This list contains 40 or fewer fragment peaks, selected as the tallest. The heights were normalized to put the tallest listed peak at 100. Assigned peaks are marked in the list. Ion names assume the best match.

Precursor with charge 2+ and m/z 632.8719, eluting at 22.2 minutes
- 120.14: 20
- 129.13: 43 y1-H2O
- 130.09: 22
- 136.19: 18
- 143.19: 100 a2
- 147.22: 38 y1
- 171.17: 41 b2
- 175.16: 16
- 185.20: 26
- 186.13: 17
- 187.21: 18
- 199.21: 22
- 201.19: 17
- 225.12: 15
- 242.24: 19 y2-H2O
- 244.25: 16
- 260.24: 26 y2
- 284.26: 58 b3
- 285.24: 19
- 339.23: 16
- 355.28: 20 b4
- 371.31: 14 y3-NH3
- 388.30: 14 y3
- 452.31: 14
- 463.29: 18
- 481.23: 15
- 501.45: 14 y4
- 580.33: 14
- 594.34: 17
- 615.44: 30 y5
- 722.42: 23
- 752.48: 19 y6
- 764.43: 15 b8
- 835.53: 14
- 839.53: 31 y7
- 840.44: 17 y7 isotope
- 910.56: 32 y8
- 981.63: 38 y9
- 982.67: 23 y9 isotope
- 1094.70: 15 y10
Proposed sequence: GIIAASHNLQLK, probability 99%
Modified residues: none
Formula: C56H97N17O16
Theoretical neutral mass: 1263.7299 Da
Error: -0.5 ppm
Source protein: Succinate--CoA ligase [GDP-forming] subunit beta, mitochondrial (LOC725169, A0A7M7L8V2)
Taxon: Apis mellifera
Order not shown by the fragments: G1-I2

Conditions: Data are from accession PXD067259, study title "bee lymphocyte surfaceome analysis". The specimen is from Apis mellifera. The sample: material: hemocytes; extract: cell-surface tryptic shaving peptides. Proteins were proteolysed with trypsin. Spectra from Orbitrap Exploris 240, fragmentation method HCD. MS2 resolution: low (0.5 m/z tolerance).